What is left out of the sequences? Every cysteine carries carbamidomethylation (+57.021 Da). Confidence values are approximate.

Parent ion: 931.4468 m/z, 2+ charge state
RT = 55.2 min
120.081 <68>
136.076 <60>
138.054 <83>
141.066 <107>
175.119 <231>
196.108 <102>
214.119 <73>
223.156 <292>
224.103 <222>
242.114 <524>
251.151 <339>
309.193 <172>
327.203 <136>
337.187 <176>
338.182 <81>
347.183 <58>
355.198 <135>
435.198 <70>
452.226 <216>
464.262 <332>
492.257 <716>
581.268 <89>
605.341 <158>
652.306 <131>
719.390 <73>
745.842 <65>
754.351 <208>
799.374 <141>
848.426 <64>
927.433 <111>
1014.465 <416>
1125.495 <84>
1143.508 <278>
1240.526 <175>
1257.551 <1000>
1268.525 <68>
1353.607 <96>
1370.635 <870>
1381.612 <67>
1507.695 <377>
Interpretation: (+26.02)-GGTLHLNESQFAENYR (prob. 0.90)
Mods: an acetaldehyde adduct on the N-terminus
Mass error: +1.9 ppm
Bonds covered: 14 of 15
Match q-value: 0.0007
Measured neutral mass: 1860.879 Da
Order not shown by the fragments: G1-G2
Fragment annotation: immonium F (120.081), immonium Y (136.076), b2 (141.066), y1 (175.119), a3 (214.119), int. LH-CO (223.156), b3-H2O (224.103), b3 (242.114), int. LH (251.151), a4 (327.203), b4-H2O (337.187), y2 (338.182), b4 (355.198), y3-NH3 (435.198), y3 (452.226), a5 (464.262), b5 (492.257), y4 (581.268), b6 (605.341), y5 (652.306), b7 (719.390), y12-NH3++ (745.842), y12++ (754.351), y6 (799.374), b8 (848.426), y7 (927.433), y8 (1014.465), y9-H2O (1125.495), y9 (1143.508), y10-NH3 (1240.526), y10 (1257.551), y11-NH3 (1353.607), y11 (1370.635), y12 (1507.695)

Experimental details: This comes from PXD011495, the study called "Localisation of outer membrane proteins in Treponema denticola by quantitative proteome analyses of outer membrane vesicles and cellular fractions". The analysed material came from Treponema denticola ATCC 35405. Sample details: strain: ATCC 35405. The protease here was trypsin. Mass spectrometer Q Exactive, fragmentation HCD.